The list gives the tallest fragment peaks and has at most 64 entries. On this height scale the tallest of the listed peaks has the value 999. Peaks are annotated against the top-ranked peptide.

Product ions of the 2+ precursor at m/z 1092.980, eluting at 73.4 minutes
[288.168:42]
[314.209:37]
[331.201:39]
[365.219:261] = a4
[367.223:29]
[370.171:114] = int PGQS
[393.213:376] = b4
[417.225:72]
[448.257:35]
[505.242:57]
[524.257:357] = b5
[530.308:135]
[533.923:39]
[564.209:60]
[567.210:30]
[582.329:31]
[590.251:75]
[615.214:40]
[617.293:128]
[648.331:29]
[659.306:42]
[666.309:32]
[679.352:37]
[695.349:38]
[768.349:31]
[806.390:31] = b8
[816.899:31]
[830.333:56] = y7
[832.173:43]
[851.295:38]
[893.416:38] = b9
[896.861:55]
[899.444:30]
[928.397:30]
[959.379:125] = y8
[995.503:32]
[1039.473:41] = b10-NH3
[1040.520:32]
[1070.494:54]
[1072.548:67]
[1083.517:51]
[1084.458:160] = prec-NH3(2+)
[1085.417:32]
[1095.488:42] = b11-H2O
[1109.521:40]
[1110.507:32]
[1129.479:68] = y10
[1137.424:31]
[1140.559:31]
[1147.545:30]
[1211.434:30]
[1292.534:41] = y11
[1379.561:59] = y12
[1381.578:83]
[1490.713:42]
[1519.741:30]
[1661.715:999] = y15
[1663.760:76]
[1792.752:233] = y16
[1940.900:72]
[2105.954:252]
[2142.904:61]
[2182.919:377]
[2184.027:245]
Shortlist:
- [-17.0265]-QPAIMPGQSYGLEDGSC[+71.0371]SYK | probable
Mods: cyclisation to pyroglutamate on the N-terminus and propionamide on C17
Elemental formula: C94H141N23O33S2
Calculated mass: 2183.9504 Da
Matched intensity: 50%
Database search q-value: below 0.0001
Precursor neutral mass: 2183.945 Da
Residues whose order the peaks leave open: Q1-I4, P6-Q8, G11-L12, D14-K20

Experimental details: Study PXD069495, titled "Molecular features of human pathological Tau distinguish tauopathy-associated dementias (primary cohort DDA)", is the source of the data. Organism of origin: Homo sapiens. Conditions of this sample: material: cerebral cortex; clinical group: Alzheimer disease; extract: sarkosyl-insoluble fraction. Digestion enzyme: trypsin. Recorded on timsTOF Pro.